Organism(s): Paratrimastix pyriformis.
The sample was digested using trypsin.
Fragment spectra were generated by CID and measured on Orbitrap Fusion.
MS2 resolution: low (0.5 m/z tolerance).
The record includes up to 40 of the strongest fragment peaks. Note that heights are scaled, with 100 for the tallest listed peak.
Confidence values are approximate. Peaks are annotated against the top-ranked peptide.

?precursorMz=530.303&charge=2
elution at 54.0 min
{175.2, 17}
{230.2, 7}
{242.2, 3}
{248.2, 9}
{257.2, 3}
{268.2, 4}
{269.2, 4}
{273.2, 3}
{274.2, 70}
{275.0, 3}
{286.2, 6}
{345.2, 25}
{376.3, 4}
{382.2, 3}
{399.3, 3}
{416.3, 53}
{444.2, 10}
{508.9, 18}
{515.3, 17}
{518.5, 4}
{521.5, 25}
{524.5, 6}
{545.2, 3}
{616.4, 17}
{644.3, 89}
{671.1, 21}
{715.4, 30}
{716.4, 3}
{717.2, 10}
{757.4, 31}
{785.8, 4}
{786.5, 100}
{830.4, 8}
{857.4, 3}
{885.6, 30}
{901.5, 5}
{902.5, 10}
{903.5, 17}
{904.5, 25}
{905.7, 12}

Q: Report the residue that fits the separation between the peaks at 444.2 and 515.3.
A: Observed difference: 71.1. Matching residue: alanine (A). Residue mass: 71.0.

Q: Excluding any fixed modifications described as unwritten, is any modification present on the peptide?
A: Yes, this peptide carries a TMT 6/10/11-plex tag on the N-terminus.

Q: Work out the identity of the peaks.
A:
175.2: y(1)
273.2: y(4)^2
286.2: y(2)-17
345.2: b(1)
399.3: y(3)-17
416.3: y(3) or a(2)
444.2: b(2)
515.3: b(3)
521.5: parent-18^2
545.2: y(4)
616.4: y(5)
644.3: b(4)
715.4: y(6)
716.4: y(6)+i
757.4: b(5)
885.6: b(6)

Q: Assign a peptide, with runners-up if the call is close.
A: {"(tmt)-DVAEIQR": 0.99}

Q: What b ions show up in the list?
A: b1, b2, b3, b4, b5 and b6.

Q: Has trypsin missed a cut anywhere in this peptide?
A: Zero missed sites.